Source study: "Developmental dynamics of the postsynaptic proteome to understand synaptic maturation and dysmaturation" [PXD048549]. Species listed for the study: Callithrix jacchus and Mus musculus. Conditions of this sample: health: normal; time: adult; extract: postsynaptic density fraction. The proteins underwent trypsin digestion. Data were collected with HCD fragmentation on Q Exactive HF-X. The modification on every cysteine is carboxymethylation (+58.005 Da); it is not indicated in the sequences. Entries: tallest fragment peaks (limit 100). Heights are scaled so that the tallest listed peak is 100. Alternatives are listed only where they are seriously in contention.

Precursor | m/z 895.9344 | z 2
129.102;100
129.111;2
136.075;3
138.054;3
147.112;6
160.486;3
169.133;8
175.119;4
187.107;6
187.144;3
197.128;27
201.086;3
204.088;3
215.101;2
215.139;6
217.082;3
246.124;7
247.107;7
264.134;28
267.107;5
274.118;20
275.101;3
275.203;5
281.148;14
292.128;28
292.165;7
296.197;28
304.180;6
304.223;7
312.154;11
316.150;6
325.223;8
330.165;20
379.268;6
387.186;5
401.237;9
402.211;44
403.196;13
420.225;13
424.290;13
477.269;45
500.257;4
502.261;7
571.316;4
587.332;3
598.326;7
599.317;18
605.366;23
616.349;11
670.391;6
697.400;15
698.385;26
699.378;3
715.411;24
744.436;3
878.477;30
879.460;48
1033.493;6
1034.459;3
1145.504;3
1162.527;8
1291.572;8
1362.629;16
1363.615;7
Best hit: LTDVAEECQNNQLKK
ID confidence: fairly high
Mods: only the fixed ones | Molecular formula: C73H123N21O29S | Intensity explained: 25% | Bond coverage: 7 of 14 | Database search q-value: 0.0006
Interpreted peaks: 129.102 is y1-H2O, 147.112 is y1, 187.144 is a2, 197.128 is b2-H2O, 215.139 is b2, 275.203 is y2, 312.154 is b3-H2O, 330.165 is b3, 744.436 is y6, 1033.493 is y8, 1362.629 is y11